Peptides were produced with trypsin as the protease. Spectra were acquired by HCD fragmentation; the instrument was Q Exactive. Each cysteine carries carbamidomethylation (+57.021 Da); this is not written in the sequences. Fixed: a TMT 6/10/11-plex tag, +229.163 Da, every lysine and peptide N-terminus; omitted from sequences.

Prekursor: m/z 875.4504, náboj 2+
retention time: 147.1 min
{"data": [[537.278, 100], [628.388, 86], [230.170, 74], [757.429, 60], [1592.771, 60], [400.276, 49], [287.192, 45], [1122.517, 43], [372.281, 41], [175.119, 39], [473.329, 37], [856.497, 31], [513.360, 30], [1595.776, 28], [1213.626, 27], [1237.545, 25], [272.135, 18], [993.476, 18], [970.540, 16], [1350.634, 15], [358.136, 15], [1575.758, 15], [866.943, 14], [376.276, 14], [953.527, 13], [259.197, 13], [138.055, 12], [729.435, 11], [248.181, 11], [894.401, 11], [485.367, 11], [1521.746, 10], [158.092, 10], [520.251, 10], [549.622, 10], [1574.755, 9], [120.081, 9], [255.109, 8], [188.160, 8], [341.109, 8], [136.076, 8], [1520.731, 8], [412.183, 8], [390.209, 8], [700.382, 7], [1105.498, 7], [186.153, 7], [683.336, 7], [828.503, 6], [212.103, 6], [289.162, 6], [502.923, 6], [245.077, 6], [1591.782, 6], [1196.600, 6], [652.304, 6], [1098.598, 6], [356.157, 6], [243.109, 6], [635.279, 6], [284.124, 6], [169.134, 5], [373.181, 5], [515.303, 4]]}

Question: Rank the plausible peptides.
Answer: GLIDEVNQDFTNR
Assignment confidence: near certain, 99%

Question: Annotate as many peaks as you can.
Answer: 120.081: Imm-F, 158.092: y1-NH3, 175.119: y1, 230.170: intact tag, 243.109: NQ internal, 245.077: DE internal, 259.197: a1, 272.135: y2-NH3, 287.192: b1, 289.162: y2, 358.136: NQD internal, 372.281: a2, 373.181: y3-NH3, 390.209: y3, 400.276: b2, 485.367: a3, 513.360: b3, 520.251: y4-NH3, 537.278: y4, 628.388: b4, 635.279: y5-NH3, 652.304: y5, 729.435: a5, 757.429: b5, 828.503: a6, 856.497: b6, 866.943: prec-NH3++, 894.401: y7, 970.540: b7, 993.476: y8, 1098.598: b8, 1105.498: y9-NH3, 1122.517: y9, 1196.600: b9-NH3, 1213.626: b9, 1237.545: y10, 1350.634: y11

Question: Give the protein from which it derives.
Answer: Fibrinogen alpha chain (FGA, P02671), residues 72 to 84.

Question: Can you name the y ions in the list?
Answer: y1, y2, y3, y4, y5, y7, y8, y9, y10 and y11.